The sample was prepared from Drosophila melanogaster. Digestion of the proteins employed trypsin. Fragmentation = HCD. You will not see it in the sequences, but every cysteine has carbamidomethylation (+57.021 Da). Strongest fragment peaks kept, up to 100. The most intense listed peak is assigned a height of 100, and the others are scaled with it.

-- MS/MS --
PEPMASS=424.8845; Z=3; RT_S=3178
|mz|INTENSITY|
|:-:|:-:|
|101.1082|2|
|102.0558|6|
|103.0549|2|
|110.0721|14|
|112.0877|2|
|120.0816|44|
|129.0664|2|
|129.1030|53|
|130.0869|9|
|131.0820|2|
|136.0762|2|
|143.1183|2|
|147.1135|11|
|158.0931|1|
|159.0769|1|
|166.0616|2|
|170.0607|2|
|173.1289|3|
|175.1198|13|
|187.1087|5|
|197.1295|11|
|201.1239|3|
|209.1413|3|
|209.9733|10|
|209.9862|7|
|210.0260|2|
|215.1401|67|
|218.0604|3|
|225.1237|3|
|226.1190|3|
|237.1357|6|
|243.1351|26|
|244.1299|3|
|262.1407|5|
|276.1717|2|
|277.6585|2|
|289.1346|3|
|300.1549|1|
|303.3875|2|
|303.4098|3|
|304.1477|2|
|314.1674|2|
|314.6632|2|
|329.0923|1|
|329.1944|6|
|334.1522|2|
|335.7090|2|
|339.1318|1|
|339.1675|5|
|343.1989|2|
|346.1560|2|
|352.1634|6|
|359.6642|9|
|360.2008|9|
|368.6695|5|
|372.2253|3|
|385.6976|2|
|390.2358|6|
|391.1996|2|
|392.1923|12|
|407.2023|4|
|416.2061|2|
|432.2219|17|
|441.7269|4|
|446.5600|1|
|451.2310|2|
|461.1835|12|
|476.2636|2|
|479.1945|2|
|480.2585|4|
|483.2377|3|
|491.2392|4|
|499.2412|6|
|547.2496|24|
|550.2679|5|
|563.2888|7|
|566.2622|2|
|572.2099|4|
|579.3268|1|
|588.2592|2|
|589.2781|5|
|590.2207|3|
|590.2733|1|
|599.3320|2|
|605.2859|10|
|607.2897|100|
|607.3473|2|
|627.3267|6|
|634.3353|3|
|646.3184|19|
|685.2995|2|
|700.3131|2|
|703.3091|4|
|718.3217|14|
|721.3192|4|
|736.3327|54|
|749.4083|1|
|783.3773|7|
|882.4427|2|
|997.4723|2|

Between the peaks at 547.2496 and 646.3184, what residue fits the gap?
Gap 99.0688: valine (V), residue mass 99.0684.

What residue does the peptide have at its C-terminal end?
Arginine (R)

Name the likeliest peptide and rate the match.
FKDVHVN(deam)GAER (prob. 0.99)

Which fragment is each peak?
- 101.1082: immonium K
- 102.0558: immonium E
- 110.0721: immonium H
- 112.0877: immonium R-NH3
- 120.0816: immonium F
- 158.0931: y1-NH3
- 175.1198: y1
- 276.1717: b2
- 314.1674: b5²⁺
- 343.1989: internal-KDV
- 352.1634: internal-DVH
- 391.1996: b3
- 392.1923: y7²⁺
- 432.2219: y4
- 441.7269: y8²⁺
- 451.2310: internal-DVHV
- 480.2585: internal-KDVH
- 499.2412: y9²⁺
- 547.2496: y5
- 563.2888: y10²⁺
- 599.3320: a5
- 627.3267: b5
- 646.3184: y6
- 783.3773: y7
- 882.4427: y8
- 997.4723: y9

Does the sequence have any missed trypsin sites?
1, namely after K2.